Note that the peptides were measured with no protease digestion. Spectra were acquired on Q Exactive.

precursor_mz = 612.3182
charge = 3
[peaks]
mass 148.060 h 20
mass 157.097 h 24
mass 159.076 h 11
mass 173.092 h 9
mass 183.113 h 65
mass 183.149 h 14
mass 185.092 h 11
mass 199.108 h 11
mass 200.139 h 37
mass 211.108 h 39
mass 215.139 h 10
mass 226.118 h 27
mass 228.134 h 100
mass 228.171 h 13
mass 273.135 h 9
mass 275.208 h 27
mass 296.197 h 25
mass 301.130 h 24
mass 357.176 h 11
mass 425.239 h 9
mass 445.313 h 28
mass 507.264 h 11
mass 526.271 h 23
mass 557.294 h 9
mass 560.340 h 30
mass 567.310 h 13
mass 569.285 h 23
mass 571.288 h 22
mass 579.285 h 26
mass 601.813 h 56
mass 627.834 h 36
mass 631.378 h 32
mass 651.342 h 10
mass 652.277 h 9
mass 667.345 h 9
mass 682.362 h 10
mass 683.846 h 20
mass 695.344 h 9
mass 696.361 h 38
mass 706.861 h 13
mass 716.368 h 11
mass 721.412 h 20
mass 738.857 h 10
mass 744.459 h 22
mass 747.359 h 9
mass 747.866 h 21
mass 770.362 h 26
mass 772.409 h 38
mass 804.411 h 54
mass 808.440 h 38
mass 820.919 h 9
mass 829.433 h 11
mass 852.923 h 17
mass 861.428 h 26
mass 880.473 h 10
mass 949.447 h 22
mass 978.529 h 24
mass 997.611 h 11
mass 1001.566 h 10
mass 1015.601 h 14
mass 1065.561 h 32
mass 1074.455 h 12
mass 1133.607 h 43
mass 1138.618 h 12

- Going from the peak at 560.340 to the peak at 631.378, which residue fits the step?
  A difference of 71.038 is observed; it matches alanine (A), residue mass 71.037.

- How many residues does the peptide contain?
  Its length is 16 residues.

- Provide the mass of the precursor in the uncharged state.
  1833.933 Da = 3 × (m/z − 1.00728).

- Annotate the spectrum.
  - y2 +KK, 275.21
- y4 +AV, 445.31
- y5 +D, 560.34
- y6 +A, 631.38
- y7 +I, 744.46
- y9 +SM[+15.9949], 978.53
- y10 +S, 1065.56
- y11 2+ +H, 601.81
- y13 2+ +EY, 747.87
- y14 2+ +L, 804.41
- y15 2+ +N, 861.43
- b2 +LN, 228.13
- y10-CH4SO, 1001.57
- y11-CH4SO, 1138.62
- y13-H2O 2+, 738.86
- y14-CH4SO 2+, 772.41
- y15-CH4SO 2+, 829.43
- y15-NH3 2+, 852.92
- b2-NH3, 211.11
- b9-NH3, 1074.46
- a2, 200.14
- int. NLE, 357.18

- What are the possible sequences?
    LNLEYHSSM[+15.9949]IADAVKK (near certain)

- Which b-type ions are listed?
  b2.

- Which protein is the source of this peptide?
  Isocitrate dehydrogenase [NAD] subunit, mitochondrial (Idh3b, Q91VA7, Mus musculus), residues 335 to 350.

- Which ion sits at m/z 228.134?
  The peak at m/z 228.134 belongs to b2, i.e. the first 2 residues (LN), charge 1+.